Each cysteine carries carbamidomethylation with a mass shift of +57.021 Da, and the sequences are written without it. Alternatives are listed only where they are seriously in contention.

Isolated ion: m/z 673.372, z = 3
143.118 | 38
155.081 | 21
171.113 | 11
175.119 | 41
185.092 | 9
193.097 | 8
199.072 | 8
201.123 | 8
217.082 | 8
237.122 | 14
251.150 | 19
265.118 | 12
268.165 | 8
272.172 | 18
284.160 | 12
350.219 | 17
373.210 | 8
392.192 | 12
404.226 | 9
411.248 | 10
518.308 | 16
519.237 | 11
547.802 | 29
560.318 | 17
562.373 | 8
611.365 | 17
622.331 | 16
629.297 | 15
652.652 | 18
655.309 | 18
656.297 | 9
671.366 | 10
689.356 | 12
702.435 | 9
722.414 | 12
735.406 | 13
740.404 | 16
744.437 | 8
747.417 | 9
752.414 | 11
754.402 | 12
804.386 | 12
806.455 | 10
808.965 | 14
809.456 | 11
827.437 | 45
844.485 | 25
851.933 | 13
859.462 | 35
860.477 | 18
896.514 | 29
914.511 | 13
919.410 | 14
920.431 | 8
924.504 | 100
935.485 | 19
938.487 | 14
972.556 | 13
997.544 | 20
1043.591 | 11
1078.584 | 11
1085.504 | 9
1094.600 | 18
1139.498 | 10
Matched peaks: y1 175.119; y3 411.248; y5 611.365; y6 740.404; y7 827.437; y9 997.544; y10 1094.600; y10^2+ 547.802; y15^2+ 808.965; y16^2+ 844.485; b2 171.113; b6 671.366; b9 924.504; b11 1078.584; a2 143.118; a9 896.514; internal PG 155.081; internal SE-H2O 199.072; internal LS 201.123; internal SE 217.082; internal PGL 268.165
Candidates, best first:
1. GICALRPGVPGLSETVHVR [high]
Chemical formula: C87H148N28O25S
Theoretical neutral mass: 2017.0891 Da
Matched intensity: 46%
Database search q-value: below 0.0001
Species: Frankia alni
Observed mass: 2017.094 Da
Likely interfering peptide: TALHGLATIGYDDEGVQTR [z=3] - y3 404.226; y5 560.318; y6 689.356; y7 804.386; y8 919.410; y10 1139.498

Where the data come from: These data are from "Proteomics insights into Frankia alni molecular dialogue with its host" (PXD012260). The analysed material came from Frankia alni ACN14a. Sample details: strain: ACN14a. Digestion protease: trypsin. Instrument = Q Exactive.